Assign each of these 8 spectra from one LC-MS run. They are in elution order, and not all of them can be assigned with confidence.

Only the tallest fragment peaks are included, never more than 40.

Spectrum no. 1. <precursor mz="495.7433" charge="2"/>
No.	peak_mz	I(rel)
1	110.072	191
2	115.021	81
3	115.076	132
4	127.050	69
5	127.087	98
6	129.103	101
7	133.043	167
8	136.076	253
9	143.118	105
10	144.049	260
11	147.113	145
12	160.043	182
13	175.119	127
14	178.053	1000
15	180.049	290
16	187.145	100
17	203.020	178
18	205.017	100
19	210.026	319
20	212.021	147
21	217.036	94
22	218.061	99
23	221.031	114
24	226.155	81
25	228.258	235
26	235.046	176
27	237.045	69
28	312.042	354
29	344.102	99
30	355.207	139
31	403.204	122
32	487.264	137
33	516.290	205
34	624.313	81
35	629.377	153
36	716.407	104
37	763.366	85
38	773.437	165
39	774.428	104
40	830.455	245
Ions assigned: 175.119 [y1 +R], 403.204 [y3 +NN], 516.290 [y4 +L], 629.377 [y5 +I], 716.407 [y6 +S], 773.437 [y7 +G], 830.455 [y8 +G], 218.061 [b2 +C(+57.02)G], 344.102 [b4-H2O], 133.043 [a1]
Best candidate: C(+57.02)GGSILNNR
P(correct): 0.99
Mass error: +0.8 ppm; Bond coverage: 7 of 8

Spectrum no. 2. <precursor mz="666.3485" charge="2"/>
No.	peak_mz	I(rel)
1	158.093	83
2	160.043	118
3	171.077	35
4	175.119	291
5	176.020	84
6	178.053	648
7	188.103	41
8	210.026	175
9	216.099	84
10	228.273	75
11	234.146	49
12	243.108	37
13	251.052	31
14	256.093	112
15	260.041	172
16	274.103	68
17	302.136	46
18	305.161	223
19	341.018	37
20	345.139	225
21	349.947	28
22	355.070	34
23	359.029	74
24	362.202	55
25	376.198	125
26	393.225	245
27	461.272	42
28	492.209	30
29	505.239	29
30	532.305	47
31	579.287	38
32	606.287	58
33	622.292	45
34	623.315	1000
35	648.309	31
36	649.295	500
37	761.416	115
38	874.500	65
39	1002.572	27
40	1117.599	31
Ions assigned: 234.146 [y2 +SK], 362.202 [y3 +Q], 461.272 [y4 +V], 532.305 [y5 +A], 761.416 [y7 +TQ], 874.500 [y8 +L], 1002.572 [y9 +Q], 216.099 [b2 +NT], 188.103 [a2]
Best candidate: NTNQLTQAVQSK
P(correct): 0.90
Mass error: -1.2 ppm; Bond coverage: 8 of 11

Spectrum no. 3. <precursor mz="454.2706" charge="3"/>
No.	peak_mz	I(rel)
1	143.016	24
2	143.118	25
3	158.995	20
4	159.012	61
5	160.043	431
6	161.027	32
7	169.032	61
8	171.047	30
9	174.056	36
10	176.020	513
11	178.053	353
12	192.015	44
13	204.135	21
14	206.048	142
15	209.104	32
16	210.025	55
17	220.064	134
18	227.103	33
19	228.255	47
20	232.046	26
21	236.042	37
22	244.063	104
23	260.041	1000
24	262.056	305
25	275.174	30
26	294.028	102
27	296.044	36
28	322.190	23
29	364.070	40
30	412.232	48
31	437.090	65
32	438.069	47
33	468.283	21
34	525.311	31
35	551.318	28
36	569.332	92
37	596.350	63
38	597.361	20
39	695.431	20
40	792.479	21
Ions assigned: 204.135 [y2 +GK], 275.174 [y3 +A], 412.232 [y4 +H], 525.311 [y5 +I], 596.350 [y6 +A], 695.431 [y7 +V], 792.479 [y8 +P], 468.283 [b4], 569.332 [b5 +T], 551.318 [b5-H2O]
Best candidate: KPELTPVAIHAGK
P(correct): 0.90
Mass error: +1.9 ppm; Bond coverage: 8 of 12

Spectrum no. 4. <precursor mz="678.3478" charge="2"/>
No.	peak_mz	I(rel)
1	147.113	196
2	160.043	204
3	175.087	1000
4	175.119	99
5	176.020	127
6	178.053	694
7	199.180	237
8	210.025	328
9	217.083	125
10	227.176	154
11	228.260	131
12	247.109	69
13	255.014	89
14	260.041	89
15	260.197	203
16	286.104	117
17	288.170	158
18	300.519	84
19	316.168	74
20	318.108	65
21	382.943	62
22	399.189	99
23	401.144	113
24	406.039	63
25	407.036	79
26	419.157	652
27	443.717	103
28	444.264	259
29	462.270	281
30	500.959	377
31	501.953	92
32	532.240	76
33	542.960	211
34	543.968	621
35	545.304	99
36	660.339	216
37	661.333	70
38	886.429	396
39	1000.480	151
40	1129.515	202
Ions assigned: 175.119 [y1 +R], 545.304 [y4 +IQE], 660.339 [y5 +D], 886.429 [y7 +PE], 443.717 [y7(2+)], 1000.480 [y8 +N], 1129.515 [y9 +E], 227.176 [b2 +IL], 199.180 [a2]
Best candidate: ILENPEDIQER
P(correct): 0.99
Mass error: +6.0 ppm; Bond coverage: 6 of 10

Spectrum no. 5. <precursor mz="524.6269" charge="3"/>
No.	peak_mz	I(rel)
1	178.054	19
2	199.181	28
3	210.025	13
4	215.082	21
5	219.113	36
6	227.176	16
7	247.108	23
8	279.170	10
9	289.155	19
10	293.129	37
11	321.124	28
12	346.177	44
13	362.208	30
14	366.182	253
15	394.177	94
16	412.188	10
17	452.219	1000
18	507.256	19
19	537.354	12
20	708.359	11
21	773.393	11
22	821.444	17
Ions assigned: 773.393 [y7], 537.354 [b5]
Best candidate: RGPLIVYGQDQGIR
P(correct): 0.60

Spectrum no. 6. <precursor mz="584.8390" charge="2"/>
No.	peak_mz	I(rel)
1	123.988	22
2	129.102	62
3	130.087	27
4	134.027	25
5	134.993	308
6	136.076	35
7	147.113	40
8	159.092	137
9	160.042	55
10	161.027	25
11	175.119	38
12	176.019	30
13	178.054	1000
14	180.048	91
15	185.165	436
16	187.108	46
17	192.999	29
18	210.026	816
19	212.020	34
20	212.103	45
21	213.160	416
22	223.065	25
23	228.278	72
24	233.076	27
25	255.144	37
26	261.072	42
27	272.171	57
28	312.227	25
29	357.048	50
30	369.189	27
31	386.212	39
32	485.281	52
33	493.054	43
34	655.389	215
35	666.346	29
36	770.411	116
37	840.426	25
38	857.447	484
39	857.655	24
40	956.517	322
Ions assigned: 175.119 [y1 +R], 272.171 [y2 +P], 386.212 [y3 +N], 485.281 [y4 +V], 655.389 [y6 +GL], 770.411 [y7 +D], 857.447 [y8 +S], 956.517 [y9 +V], 213.160 [b2 +VL], 312.227 [b3 +V], 255.144 [y2-NH3], 369.189 [y3-NH3], 840.426 [y8-NH3], 185.165 [a2], 187.108 [internal VS], 212.103 [internal NP]
Best candidate: VLVSDGLVNPR
P(correct): 0.99
Mass error: +1.9 ppm; Bond coverage: 8 of 10

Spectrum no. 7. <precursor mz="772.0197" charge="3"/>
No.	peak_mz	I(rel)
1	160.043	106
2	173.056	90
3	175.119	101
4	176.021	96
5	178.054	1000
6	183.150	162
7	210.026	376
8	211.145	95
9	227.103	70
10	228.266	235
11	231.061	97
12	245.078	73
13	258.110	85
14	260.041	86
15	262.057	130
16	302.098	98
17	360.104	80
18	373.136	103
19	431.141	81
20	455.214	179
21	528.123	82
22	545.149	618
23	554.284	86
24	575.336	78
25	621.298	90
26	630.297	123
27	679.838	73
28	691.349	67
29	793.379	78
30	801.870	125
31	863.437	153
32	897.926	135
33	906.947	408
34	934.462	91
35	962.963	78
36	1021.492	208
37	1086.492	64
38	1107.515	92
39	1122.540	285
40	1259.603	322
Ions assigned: 175.119 [y1 +R], 575.336 [y5], 934.462 [y8 +AC(+57.02)Q], 1021.492 [y9 +S], 1122.540 [y10 +T], 1259.603 [y11 +H], 630.297 [y11(2+)], 679.838 [y12(2+) +V], 801.870 [y14(2+) +ED], 906.947 [y16(2+) +PI], 1086.492 [y19(2+) +DDE], 258.110 [b3 +AAD], 373.136 [b4 +D], 621.298 [y11-H2O(2+)], 897.926 [y16-H2O(2+)], 302.098 [internal ADD], 360.104 [internal DDE], 431.141 [internal ADDE], 455.214 [internal DEPI], 554.284 [internal PIEDV]
Best candidate: AADDEPIEDVHTSAC(+57.02)QGMVLR
P(correct): 0.99
Mass error: +0.3 ppm; Bond coverage: 12 of 20

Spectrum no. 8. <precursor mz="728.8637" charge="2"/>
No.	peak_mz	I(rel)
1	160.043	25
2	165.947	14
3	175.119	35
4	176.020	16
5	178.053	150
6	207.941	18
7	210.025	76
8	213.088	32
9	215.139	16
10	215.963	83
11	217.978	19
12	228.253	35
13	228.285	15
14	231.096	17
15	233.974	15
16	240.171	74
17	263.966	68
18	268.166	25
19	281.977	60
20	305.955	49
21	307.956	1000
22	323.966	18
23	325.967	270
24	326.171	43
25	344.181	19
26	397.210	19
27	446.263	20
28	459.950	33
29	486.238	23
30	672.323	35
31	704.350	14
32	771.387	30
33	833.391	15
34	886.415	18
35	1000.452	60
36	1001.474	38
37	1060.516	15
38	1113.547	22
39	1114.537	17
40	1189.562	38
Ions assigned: 175.119 [y1 +R], 486.238 [y4 +SSH], 672.323 [y5 +W], 771.387 [y6 +V], 886.415 [y7 +D], 1000.452 [y8 +N], 1113.547 [y9 +I], 231.096 [b2 +ET], 344.181 [b3 +L], 213.088 [b2-H2O], 326.171 [b3-H2O]
Best candidate: ETLINDVWSSHR
P(correct): 0.90
Mass error: +1.5 ppm; Bond coverage: 8 of 11

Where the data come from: Sample: Temnothorax nylanderi. Haemolymph in ammonium bicarbonate, reduced (DTT), alkylated (iodoacetamide), LysC/trypsin digested, C18 StageTip; nanoLC 50 cm C18, 90 min gradient, Orbitrap Exploris 480 Top20 DDA with HCD. Digestion enzyme: trypsin. Acquired with HCD fragmentation.